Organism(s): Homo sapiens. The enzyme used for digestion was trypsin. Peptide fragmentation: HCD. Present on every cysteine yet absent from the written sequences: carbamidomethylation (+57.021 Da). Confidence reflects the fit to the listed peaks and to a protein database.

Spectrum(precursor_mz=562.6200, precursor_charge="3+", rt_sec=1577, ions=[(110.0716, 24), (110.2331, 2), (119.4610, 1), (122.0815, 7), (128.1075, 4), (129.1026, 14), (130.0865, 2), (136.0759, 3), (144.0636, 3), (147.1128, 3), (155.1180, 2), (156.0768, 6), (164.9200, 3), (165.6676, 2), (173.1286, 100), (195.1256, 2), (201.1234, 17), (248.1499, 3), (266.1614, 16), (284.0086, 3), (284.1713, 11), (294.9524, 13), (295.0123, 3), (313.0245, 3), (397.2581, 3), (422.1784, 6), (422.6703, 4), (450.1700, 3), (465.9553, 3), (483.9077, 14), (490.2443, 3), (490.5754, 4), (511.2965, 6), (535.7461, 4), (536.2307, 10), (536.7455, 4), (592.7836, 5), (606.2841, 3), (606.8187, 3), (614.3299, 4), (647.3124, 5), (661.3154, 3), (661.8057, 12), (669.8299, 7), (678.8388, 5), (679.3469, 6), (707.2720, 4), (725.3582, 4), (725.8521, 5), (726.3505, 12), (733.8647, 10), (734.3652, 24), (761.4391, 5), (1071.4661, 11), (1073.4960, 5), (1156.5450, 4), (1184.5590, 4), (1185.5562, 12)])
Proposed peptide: TVQGSGHQEHINIHK picked at isotope +1
Assignment confidence: 65%
Alternatives: TVQ[Deamidated]GSGHQEHINIHK [25%]
Protein: Src substrate cortactin (CTTN, Q14247)
Neutral mass: 1684.838 Da (M+1 peak)
Fragment annotation under the best match: 110.0716 -> immonium H | 129.1026 -> y1-H2O | 130.0865 -> y1-NH3 | 147.1128 -> y1 | 173.1286 -> a2 | 201.1234 -> b2 | 266.1614 -> y2-H2O | 284.1713 -> y2 | 397.2581 -> y3 | 511.2965 -> y4 | 606.8187 -> y10++ | 669.8299 -> y12-H2O++ | 678.8388 -> y12++ | 679.3469 -> y12++ iso1 | 733.8647 -> y13-H2O++ | 734.3652 -> y13-NH3++ | 761.4391 -> y6 | 1156.5450 -> b11-H2O